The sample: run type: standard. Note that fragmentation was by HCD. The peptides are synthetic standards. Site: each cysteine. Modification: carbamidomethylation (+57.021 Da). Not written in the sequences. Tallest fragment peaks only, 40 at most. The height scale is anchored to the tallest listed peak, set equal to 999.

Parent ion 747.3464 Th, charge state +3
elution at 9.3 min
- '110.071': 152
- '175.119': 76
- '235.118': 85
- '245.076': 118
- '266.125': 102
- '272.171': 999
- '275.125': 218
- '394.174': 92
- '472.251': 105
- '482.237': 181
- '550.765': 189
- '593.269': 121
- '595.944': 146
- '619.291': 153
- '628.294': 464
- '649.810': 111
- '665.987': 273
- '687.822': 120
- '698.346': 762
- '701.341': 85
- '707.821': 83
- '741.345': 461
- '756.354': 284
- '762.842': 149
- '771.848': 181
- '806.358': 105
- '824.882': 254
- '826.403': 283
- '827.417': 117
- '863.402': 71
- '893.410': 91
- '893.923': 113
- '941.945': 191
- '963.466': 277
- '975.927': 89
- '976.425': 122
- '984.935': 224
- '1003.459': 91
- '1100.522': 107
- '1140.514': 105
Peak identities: 175.119 = y1, 272.171 = y2, 472.251 = y4, 698.346 = y6, 826.403 = y7, 963.466 = y8, 482.237 = y8 2+, 1100.522 = y9, 550.765 = y9 2+, 619.291 = y10 2+, 687.822 = y11 2+, 756.354 = y12 2+, 824.882 = y13 2+, 893.410 = y14 2+, 941.945 = y15 2+, 628.294 = y15 3+, 665.987 = y16 3+, 245.076 = b2, 1003.459 = b8, 1140.514 = b9, 707.821 = b11 2+, 771.848 = b12 2+, 984.935 = b16 2+, 762.842 = b12-H2O 2+, 975.927 = b16-H2O 2+, 976.425 = b16-NH3 2+, 741.345 = p-H2O 3+, 235.118 = int(PH), 266.125 = int(HQ), 275.125 = int(HH), 110.071 = Imm-H
Candidate peptides: {"EDLPHHHHHHHQPEAEPR": "very high"}
Formula: C96H134N36O28
Calculated monoisotopic mass: 2239.0168 Da
Bonds covered: 14 of 17